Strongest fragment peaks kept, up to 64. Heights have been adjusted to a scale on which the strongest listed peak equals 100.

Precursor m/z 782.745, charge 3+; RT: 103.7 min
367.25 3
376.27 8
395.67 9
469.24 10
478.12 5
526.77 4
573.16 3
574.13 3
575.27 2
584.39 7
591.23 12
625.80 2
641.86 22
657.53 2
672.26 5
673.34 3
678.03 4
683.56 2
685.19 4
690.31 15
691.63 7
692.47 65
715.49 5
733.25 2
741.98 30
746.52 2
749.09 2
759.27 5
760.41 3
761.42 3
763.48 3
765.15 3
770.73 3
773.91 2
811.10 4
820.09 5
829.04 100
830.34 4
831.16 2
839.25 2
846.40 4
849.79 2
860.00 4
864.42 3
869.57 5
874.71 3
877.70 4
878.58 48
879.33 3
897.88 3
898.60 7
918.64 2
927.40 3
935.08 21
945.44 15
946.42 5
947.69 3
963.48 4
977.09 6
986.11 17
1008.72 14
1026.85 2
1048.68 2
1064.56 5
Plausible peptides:
- DSQFLVSSVTDDDFGK[+229.1629]K[+229.1629] (prob. 99%)
Elemental formula: C98[13C]8H166N22[15N]2O35; Theoretical neutral mass: 2345.2157 Da; Share of listed intensity explained: 73%; Observed mass: 2345.213 Da; Order not fixed by the main ion series: D1-Q3, G15-K16
Interpreted peaks: 376.27 y1, 395.67 y3++, 469.24 y4++, 478.12 b4, 591.23 b5, 641.86 y7++, 690.31 b6, 692.47 y8++, 741.98 y9++, 829.04 y11++, 864.42 b8, 878.58 y12++, 935.08 y13++, 945.44 b9-H2O, 946.42 b9-H2O 13C, 963.48 b9, 986.11 b16++, 1008.72 y14++, 1064.56 b10

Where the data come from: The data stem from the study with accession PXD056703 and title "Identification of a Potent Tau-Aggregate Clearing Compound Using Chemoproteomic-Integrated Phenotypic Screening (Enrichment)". The origin of the sample is Homo sapiens. Chemoproteomic target identification for a tau-aggregate clearing compound: SH-SY5Y cells were treated with photoaffinity/alkyne probe compounds with or without excess competitor compound, and probe-labelled proteins were enriched and quantified by TMT multiplexing. The study aims to find the protein targets (e.g. ER thioredoxin-domain proteins) that mediate tau aggregate clearance. Conditions of this sample: strain: SH-SY5Y; material: cell lysate; extract: streptavidin enrichment of probe-labelled proteins. Proteolysis: trypsin. Tandem mass spectra were obtained on Orbitrap Fusion Lumos by means of CID fragmentation. Expect fragment mass errors of up to 0.5 m/z.